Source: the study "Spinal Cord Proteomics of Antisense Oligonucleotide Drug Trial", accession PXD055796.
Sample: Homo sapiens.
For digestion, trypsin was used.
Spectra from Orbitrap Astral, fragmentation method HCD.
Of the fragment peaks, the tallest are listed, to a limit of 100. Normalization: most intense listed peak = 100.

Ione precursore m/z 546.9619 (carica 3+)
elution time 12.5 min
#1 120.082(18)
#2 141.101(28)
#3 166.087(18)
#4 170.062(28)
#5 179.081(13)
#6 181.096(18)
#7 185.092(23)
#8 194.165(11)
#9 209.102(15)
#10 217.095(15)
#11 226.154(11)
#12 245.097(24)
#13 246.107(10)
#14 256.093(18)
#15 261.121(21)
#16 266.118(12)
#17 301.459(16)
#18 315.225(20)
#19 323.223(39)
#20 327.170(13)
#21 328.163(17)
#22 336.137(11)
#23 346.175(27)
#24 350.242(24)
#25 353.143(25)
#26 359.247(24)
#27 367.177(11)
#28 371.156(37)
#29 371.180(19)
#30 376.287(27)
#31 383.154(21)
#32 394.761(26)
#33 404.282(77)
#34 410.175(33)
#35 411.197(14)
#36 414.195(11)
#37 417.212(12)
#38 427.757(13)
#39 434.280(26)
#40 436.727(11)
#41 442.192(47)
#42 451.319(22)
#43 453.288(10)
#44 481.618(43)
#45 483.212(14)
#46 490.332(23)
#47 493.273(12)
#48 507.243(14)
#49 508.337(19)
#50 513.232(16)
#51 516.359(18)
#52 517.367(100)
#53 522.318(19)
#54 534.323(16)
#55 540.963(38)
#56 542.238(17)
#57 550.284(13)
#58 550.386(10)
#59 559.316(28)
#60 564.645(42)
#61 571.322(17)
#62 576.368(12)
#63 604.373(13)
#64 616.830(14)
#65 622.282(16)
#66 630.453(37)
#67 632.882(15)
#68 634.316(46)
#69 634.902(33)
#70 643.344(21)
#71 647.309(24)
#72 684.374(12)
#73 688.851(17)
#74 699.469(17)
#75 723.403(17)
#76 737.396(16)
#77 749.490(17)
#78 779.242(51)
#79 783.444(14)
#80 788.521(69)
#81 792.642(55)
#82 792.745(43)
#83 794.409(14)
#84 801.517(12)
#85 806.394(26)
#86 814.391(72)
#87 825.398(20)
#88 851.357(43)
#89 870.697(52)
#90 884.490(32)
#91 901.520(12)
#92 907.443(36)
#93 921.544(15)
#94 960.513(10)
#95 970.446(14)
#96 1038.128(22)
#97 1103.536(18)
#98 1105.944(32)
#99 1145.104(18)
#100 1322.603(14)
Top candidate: (tmtpro)-VIISAPSADAPM(ox)F 0.80; or (tmtpro)-VIISAPSADAP(ox)MF 0.15
Protein match: Glyceraldehyde-3-phosphate dehydrogenase (GAPDH, P04406)
Location: 119-131
Precursor neutral mass: 1637.864 Da
Labelled peaks for the leading candidate:
166.09  y1 +F
410.18  y3 +PM(ox)
851.36  y8
404.28  b1 +(tmtpro)-V
517.37  b2 +I
630.45  b3 +I
788.52  b5 +SA
346.18  y3-CH4SO
417.21  y4-CH4SO
699.47  b4-H2O
376.29  a1
540.96  precursor-H2O^3
120.08  imm(F)